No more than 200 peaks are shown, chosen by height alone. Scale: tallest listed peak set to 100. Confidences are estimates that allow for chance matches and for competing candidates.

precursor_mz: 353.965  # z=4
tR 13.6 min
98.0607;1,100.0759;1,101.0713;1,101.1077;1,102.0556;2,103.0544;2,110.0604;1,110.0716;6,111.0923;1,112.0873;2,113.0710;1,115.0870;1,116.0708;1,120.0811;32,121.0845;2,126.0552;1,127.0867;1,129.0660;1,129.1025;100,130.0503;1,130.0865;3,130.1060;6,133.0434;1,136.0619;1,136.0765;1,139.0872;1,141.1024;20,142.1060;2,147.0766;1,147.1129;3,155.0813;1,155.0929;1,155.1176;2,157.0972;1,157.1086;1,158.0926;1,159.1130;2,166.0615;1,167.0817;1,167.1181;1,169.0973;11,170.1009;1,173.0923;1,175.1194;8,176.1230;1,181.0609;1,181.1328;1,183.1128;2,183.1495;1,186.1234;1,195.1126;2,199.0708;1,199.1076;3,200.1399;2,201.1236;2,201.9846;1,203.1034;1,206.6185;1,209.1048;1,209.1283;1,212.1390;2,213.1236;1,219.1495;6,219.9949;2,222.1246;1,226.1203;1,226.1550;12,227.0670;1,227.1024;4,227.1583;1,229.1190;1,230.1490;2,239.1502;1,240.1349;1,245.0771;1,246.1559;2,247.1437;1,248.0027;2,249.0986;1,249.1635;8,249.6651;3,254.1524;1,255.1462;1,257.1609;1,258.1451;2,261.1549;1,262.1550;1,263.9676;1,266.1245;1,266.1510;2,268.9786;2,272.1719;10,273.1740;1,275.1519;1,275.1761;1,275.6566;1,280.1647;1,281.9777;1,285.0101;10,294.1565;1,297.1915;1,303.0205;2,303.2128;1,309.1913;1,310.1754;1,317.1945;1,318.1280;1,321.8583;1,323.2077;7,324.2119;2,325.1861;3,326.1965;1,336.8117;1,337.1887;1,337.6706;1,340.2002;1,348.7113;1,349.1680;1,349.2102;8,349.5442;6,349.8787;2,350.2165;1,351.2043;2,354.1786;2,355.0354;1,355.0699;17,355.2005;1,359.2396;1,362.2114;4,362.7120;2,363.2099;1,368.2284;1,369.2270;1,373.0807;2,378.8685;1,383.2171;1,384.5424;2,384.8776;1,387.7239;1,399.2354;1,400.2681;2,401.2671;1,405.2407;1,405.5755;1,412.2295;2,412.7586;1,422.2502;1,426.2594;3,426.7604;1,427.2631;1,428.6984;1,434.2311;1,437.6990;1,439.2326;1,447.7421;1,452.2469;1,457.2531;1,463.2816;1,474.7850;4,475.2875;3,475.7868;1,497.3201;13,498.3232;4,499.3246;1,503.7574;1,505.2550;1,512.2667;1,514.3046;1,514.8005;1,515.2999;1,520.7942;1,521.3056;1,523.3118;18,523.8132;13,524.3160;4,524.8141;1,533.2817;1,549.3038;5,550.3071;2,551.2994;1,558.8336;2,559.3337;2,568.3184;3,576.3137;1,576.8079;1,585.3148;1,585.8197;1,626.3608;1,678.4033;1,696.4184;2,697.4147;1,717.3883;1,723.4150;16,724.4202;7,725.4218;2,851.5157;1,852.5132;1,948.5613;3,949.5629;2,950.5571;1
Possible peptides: {"AKPAPPKPEPRPK": 0.99}
Mods: none
Theoretical neutral mass: 1411.8300 Da
Share of listed intensity explained: 56%
Backbone bonds with an ion: 10 of 12
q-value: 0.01
Taxon: Homo sapiens
Precursor neutral mass: 1411.831 Da
Specificity: one end was not made by the enzyme
Assignments: 101.1077 (immonium K), 102.0556 (immonium E), 112.0873 (immonium R-NH3), 129.1025 (y1-H2O), 130.0865 (y1-NH3), 130.1060 (y1-H2O M+1), 147.1129 (y1), 183.1128 (b2-NH3), 200.1399 (b2), 226.1550 (y2-H2O), 227.1583 (y2-H2O M+1), 249.1635 (y4 2+), 249.6651 (y4 2+ M+1), 266.1510 (PAP internal), 280.1647 (b3-NH3), 297.1915 (b3), 323.2077 (PPK internal), 324.2119 (PPK internal M+1), 337.1887 (KPE-H2O internal), 349.2102 (y9 3+), 349.5442 (y9 3+ M+1), 349.8787 (y9 3+ M+2), 350.2165 (y9 3+ M+3), 351.2043 (b4-NH3), 355.2005 (KPE internal), 362.2114 (y6 2+), 362.7120 (y6 2+ M+1), 363.2099 (y6 2+ M+2), 368.2284 (b4), 400.2681 (y3), 405.2407 (y11 3+), 405.5755 (y11 3+ M+1), 426.2594 (y7 2+), 426.7604 (y7 2+ M+1), 427.2631 (y7 2+ M+2), 474.7850 (y8 2+), 475.2875 (y8 2+ M+1), 475.7868 (y8 2+ M+2), 497.3201 (y4), 498.3232 (y4 M+1), 499.3246 (y4 M+2), 514.3046 (y9-H2O 2+), 523.3118 (y9 2+), 523.8132 (y9 2+ M+1), 524.3160 (y9 2+ M+2), 524.8141 (y9 2+ M+3), 549.3038 (PPKPE internal), 550.3071 (PPKPE internal M+1), 558.8336 (y10 2+), 559.3337 (y10 2+ M+1), 626.3608 (y5), 723.4150 (y6), 724.4202 (y6 M+1), 725.4218 (y6 M+2), 851.5157 (y7), 852.5132 (y7 M+1), 948.5613 (y8), 949.5629 (y8 M+1)

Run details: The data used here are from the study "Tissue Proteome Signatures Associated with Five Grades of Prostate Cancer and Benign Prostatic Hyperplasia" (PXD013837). The analysed material came from Homo sapiens. The sample: material: prostate tissue; clinical group: benign prostatic hyperplasia. enzyme=trypsin. Instrument: Q Exactive (fragmentation by HCD).